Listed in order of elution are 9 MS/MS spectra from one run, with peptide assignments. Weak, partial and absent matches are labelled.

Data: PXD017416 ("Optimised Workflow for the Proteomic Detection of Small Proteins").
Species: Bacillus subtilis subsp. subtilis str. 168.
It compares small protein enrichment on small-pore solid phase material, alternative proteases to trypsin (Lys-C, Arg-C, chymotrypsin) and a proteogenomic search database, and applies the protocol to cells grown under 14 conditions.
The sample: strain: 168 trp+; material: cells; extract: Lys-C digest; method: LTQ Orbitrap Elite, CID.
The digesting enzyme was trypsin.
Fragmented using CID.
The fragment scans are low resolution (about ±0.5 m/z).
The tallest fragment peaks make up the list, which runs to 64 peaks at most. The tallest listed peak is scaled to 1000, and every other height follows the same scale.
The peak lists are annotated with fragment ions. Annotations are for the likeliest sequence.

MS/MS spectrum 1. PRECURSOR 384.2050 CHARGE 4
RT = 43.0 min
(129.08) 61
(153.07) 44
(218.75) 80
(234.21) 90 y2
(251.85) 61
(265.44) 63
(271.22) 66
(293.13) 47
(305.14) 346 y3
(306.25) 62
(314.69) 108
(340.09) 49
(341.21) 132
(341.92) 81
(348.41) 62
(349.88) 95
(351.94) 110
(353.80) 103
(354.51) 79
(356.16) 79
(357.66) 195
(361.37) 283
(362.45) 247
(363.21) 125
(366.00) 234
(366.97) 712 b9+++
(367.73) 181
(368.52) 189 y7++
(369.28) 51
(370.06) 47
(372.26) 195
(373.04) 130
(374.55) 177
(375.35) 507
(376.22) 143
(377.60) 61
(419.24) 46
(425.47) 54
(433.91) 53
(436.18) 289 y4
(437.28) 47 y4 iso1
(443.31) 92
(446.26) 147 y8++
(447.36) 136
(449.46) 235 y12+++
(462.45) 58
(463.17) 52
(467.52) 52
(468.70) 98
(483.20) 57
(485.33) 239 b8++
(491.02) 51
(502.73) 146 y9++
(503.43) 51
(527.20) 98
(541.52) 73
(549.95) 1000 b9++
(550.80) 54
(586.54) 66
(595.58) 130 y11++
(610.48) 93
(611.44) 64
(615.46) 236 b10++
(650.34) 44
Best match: [Carbamidomethyl]-MRGQIRGLEMASK
How sure: tentative, 55%
Alternatives: M[Carbamidomethyl]RGQIRGLEMASK, speculative, 5%; none of these, tentative, 40%
Too few site-determining ions to place the modification firmly.

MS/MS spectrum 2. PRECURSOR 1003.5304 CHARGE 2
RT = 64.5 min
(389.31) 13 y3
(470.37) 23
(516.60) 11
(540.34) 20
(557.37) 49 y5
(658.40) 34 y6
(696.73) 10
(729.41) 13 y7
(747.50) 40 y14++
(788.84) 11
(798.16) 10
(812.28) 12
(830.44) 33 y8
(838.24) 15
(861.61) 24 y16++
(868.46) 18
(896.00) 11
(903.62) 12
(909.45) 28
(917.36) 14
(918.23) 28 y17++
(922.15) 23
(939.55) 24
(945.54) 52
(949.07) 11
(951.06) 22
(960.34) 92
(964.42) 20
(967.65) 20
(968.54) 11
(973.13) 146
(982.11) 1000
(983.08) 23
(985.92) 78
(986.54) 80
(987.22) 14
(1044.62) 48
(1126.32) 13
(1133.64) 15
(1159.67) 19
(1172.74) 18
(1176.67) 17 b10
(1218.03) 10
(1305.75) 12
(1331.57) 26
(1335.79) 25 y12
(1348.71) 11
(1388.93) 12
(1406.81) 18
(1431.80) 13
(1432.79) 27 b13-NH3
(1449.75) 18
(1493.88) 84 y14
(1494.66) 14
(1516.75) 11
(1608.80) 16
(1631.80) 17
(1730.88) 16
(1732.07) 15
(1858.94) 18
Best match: [Carbamyl]-KLLDGTYKVDTATPANQK
How sure: fair, 80%
Alternatives: none of these, speculative, 20%

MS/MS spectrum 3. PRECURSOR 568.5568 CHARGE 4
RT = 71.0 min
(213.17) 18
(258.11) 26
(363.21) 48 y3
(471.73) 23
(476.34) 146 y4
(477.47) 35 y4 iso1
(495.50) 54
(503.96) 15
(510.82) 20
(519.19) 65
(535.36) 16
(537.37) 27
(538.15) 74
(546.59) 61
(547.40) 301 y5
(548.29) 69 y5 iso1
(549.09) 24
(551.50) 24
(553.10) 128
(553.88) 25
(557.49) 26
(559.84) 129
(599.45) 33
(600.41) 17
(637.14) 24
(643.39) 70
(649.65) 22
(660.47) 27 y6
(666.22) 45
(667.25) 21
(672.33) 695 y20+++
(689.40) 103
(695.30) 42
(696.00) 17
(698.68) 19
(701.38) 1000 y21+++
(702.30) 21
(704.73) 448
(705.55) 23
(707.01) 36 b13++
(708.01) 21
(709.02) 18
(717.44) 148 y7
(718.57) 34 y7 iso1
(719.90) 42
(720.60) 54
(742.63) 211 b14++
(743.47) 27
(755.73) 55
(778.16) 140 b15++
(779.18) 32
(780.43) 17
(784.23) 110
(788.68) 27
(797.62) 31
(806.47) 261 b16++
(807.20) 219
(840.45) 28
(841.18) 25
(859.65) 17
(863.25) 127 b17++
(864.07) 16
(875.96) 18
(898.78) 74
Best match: [Carbamidomethyl]-LSSGLRINRAGDDAAGLAISEK
How sure: tentative, 60%
Alternatives: none of these, tentative, 40%

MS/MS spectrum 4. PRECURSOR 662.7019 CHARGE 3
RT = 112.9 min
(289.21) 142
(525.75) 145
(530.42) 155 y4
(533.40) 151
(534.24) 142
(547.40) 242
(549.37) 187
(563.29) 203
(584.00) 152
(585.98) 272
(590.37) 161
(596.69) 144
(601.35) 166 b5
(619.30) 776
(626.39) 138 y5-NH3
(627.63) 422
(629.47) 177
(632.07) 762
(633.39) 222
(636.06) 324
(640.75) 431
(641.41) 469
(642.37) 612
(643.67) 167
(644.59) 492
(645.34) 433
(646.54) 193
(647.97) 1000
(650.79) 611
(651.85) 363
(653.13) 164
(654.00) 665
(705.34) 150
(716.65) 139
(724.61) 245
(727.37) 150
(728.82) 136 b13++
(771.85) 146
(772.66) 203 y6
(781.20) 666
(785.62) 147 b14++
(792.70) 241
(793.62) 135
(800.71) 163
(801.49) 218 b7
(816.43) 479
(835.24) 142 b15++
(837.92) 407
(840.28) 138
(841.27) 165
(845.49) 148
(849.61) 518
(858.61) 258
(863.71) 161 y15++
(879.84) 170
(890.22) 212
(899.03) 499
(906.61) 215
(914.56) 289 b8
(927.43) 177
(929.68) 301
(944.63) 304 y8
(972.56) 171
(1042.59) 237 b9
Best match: YPLLNAEIQGDELIVK[Carbamyl]K
How sure: tentative, 40%
Alternatives: none of these, tentative, 60%

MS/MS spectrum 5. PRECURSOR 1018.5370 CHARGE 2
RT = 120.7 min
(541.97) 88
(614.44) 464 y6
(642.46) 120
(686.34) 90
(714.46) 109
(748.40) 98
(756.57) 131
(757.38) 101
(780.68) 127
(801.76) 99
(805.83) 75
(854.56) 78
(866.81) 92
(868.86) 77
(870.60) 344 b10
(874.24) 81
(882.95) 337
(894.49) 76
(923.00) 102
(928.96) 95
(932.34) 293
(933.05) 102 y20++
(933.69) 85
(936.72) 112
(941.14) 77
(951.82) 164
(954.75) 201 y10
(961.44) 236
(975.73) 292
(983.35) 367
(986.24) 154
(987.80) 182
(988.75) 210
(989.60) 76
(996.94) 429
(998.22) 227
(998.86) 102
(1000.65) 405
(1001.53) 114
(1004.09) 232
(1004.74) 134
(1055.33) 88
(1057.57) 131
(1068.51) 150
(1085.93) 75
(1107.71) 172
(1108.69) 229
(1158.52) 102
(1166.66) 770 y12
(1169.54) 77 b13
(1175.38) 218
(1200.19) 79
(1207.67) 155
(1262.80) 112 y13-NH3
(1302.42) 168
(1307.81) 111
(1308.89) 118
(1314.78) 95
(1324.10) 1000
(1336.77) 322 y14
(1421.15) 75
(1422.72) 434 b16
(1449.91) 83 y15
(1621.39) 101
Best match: [Carbamyl]-AGSGVATLGLPDSPGVPEGIAK
How sure: good, 90%
Modifications: carbamylation on the N-terminus
Theoretical neutral mass: 2035.0586 Da
Precursor mass error: +0.4 ppm

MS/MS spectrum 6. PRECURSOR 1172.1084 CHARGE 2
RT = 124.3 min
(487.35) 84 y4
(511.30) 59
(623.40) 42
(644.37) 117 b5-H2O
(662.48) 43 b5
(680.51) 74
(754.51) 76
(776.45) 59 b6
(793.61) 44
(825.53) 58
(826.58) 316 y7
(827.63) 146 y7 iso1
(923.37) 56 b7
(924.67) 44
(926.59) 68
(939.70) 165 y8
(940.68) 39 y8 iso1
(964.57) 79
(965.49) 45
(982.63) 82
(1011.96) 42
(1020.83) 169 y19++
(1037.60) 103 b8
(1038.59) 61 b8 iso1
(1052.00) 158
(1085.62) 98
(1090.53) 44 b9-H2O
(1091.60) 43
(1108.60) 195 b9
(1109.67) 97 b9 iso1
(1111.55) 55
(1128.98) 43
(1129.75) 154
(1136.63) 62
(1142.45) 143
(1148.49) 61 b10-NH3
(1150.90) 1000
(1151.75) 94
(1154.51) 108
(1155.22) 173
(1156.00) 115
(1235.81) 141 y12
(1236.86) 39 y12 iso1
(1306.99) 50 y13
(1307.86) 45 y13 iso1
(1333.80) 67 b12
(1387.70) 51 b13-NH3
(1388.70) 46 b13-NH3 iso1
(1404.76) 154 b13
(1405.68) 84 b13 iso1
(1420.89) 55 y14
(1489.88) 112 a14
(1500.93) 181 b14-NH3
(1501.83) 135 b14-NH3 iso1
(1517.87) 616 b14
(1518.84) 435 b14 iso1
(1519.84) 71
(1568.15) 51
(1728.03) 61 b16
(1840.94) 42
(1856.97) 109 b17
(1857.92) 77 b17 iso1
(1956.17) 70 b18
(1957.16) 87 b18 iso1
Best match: [Carbamyl]-MERTTNFNAGPAALPLEVLQK
How sure: fair, 80%
Alternatives: none of these, speculative, 20%

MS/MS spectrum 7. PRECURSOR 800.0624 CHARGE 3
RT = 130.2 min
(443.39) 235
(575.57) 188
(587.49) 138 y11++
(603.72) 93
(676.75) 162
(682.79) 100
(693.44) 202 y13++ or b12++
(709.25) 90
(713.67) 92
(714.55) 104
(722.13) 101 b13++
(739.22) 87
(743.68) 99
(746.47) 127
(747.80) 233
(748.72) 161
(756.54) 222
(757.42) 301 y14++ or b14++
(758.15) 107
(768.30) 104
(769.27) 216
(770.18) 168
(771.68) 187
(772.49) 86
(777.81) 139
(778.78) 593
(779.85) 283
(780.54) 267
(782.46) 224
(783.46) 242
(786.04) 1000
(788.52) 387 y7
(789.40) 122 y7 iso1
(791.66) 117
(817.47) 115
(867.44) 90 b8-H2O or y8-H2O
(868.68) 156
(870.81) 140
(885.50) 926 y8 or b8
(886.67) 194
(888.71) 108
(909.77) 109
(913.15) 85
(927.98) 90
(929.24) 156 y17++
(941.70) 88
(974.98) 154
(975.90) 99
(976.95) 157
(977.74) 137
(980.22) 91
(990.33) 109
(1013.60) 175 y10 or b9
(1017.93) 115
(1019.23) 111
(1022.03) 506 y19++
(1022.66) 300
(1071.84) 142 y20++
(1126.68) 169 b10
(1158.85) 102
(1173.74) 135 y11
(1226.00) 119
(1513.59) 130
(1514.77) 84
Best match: [Carbamyl]-VNVGEETLQIVC[Carbamidomethyl]GAPNVDQGQK
How sure: fair, 80%
Alternatives: none of these, speculative, 20%

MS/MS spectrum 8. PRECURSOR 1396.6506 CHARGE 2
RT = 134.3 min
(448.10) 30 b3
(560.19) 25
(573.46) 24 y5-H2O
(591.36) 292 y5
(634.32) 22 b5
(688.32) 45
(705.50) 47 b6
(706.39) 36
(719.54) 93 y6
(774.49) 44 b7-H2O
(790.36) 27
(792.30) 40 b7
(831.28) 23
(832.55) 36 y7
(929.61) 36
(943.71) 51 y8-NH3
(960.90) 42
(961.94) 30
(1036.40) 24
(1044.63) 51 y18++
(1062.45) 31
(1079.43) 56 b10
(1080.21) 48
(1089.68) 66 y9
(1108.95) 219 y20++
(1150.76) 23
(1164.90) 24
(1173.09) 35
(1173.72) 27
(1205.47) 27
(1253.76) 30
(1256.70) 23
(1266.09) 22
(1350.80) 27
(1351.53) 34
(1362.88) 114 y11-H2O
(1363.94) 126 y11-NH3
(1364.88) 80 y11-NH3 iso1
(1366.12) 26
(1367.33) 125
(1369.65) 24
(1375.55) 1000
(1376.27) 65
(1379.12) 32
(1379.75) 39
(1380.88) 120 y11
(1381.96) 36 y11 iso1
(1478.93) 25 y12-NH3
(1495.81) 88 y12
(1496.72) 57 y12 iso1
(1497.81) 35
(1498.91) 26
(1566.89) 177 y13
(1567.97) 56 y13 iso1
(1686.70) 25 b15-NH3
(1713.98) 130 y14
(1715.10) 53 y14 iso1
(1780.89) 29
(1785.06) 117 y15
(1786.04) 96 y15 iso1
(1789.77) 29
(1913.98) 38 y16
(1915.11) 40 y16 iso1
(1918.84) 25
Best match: [Carbamyl]-SMWEGASSEAFADQYEQLKPSFIK
How sure: good, 85%
Alternatives: none of these, speculative, 15%
Modifications: carbamylation on the N-terminus
Theoretical neutral mass: 2791.2799 Da
Precursor mass error: +2.4 ppm

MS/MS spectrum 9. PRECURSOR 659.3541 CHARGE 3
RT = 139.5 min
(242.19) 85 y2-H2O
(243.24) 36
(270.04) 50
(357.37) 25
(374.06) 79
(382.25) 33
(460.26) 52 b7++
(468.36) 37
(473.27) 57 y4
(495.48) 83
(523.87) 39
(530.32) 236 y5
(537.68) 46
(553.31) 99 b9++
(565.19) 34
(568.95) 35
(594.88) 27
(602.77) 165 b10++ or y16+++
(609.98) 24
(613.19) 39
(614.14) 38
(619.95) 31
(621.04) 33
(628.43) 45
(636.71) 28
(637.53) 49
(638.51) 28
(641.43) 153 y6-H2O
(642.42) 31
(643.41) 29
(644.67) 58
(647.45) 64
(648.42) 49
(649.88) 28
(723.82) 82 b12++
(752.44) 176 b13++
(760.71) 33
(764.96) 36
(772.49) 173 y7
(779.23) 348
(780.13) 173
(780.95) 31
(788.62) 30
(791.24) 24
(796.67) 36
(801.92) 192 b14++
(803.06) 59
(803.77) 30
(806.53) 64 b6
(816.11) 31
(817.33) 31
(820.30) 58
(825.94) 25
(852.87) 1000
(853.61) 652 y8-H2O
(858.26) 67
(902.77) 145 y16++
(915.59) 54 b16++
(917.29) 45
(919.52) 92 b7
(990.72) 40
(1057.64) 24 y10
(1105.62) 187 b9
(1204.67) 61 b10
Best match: [Carbamyl]-QYERSVIADVLEGVNLK
How sure: good, 85%
Alternatives: none of these, speculative, 15%
Modifications: carbamylation on the N-terminus
Theoretical neutral mass: 1975.0375 Da
Precursor mass error: +1.5 ppm